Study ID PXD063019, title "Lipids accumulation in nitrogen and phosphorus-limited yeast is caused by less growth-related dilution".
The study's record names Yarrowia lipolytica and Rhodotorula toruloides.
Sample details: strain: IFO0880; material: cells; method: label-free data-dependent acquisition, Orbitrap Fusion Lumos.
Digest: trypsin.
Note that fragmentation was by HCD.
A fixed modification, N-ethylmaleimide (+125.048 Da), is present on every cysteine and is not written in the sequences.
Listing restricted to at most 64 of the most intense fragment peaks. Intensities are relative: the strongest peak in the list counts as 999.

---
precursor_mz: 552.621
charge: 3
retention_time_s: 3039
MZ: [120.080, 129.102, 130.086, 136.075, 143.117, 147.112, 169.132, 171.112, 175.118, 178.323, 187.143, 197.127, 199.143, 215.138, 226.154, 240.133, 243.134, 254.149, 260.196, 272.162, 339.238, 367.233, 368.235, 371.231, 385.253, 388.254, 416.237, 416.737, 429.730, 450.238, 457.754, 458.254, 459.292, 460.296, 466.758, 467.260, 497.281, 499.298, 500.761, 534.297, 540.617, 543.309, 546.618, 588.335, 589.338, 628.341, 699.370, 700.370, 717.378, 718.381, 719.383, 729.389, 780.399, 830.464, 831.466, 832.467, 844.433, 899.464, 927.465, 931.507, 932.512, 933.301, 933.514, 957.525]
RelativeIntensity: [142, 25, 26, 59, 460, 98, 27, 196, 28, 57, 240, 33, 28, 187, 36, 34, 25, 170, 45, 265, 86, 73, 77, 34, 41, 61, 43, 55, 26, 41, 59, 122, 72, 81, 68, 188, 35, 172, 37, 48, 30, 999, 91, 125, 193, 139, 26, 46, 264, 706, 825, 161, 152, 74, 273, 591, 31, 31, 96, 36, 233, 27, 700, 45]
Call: GLSHITGGGFTENIPR [strong]
Formula: C72H114N22O23
Precursor neutral mass: 1654.841 Da
Peak assignments:
120.080 → F immonium
143.117 → a2
171.112 → b2
175.118 → y1
240.133 → b3-H2O
385.253 → y3
429.730 → y7-H2O++
499.298 → y4
546.618 → precursor-H2O+++
628.341 → y5
729.389 → y6
780.399 → b9
927.465 → b10
Another precursor seems to contribute: GLTLEEAGAIK (2+), giving y1 147.112, y2 260.196, b3 272.162, y4 388.254, y5 459.292, y6 588.335, y7 717.378, y8 830.464, y9 931.507